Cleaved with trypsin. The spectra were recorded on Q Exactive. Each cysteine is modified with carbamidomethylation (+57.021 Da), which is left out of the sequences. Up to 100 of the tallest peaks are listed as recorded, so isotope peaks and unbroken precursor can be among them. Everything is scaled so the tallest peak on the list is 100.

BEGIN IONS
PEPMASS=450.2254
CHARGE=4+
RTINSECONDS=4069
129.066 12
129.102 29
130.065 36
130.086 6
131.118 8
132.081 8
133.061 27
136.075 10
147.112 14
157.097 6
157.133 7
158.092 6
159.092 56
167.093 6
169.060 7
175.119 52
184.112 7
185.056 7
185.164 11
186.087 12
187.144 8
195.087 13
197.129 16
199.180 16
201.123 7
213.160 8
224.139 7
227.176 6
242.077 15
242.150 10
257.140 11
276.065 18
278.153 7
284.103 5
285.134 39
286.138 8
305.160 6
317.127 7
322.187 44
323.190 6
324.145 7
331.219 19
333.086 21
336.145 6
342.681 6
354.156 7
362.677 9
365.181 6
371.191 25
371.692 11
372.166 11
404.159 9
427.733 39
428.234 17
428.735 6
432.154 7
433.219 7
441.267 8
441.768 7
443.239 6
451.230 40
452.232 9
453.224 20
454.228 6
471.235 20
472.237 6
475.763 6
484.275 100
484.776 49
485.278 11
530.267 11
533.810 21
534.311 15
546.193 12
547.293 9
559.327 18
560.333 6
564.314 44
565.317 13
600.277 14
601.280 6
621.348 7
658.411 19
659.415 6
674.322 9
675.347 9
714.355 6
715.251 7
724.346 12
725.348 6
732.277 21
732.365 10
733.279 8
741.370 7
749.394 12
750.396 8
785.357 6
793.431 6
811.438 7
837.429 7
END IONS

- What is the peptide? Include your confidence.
  DCGVNWVILGHSERR
How sure: 99%
Other candidates: none close

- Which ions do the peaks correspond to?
  - GV-CO internal, 129.102
- GV internal, 157.097
- y1-NH3, 158.092
- imm. W, 159.092
- GH-CO internal, 167.093
- y1, 175.119
- VI-CO internal, 185.164
- GH internal, 195.087
- IL-CO internal, 199.180
- VI internal, 213.160
- IL internal, 227.176
- b2, 276.065
- CGV internal, 317.127
- y2, 331.219
- b3, 333.086
- y5++, 342.681
- y6-NH3++, 362.677
- y6++, 371.191
- y6++ isotope, 371.692
- a4, 404.159
- y7++, 427.733
- y7++ isotope, 428.234
- y7++ 2nd isotope, 428.735
- b4, 432.154
- y3-NH3, 443.239
- y8-NH3++, 475.763
- y8++, 484.275
- y8++ isotope, 484.776
- y8++ 2nd isotope, 485.278
- y4-NH3, 530.267
- y9++, 533.810
- y9++ isotope, 534.311
- b5, 546.193
- y4, 547.293
- b6-NH3, 715.251
- y6-NH3, 724.346
- y6-NH3 isotope, 725.348
- b6, 732.277
- b6 isotope, 733.279
- y6, 741.370
- y7-NH3, 837.429

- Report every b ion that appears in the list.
  b2, b3, b4, b5 and b6.

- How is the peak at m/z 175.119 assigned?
  Ion: y1. m/z: 175.119. Corresponds to the last residue (R), charge 1+.

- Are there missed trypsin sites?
  Missed cleavage count: 1; located after R14.